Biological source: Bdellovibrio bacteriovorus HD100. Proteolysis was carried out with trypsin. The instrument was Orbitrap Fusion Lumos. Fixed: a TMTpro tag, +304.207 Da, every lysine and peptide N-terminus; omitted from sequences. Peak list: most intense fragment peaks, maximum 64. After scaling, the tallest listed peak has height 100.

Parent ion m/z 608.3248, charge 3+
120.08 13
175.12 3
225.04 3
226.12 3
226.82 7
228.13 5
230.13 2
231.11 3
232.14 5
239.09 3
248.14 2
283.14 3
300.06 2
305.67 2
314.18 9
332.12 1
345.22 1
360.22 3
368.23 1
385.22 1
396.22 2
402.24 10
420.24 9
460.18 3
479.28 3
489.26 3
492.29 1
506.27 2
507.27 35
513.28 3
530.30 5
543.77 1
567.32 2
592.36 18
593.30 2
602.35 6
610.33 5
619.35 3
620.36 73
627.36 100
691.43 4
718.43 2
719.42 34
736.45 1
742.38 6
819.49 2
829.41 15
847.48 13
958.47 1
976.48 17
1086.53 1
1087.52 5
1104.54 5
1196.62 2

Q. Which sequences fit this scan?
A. DSIVQFSDPQGLGR
Chance of being right: 99%

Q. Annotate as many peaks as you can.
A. 175.12: y1 +R | 232.14: y2 +G | 345.22: y3 +L | 402.24: y4 +G | 530.30: y5 +Q | 627.36: y6 +P | 314.18: y6++ | 742.38: y7 +D | 829.41: y8 +S | 976.48: y9 +F | 1104.54: y10 +Q | 420.24: b1 +D | 507.27: b2 +S | 620.36: b3 +I | 719.42: b4 +V | 847.48: b5 +Q | 1196.62: b8 +FSD | 385.22: y4-NH3 | 513.28: y5-NH3 | 610.33: y6-NH3 | 305.67: y6-NH3++ | 958.47: y9-H2O | 1086.53: y10-H2O | 1087.52: y10-NH3 | 543.77: y10-H2O++ | 593.30: y11-H2O++ | 489.26: b2-H2O | 602.35: b3-H2O | 479.28: a2 | 592.36: a3 | 691.43: a4 | 819.49: a5 | 226.12: internal PQ | 228.13: internal VQ | 283.14: internal PQG | 396.22: internal PQGL | 120.08: imm. F

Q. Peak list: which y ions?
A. y1, y2, y3, y4, y5, y6, y7, y8, y9 and y10.

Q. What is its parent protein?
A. Prepilin-type N-terminal cleavage/methylation domain-containing protein (Bd2724, Q6MJP6), residues 156 to 169.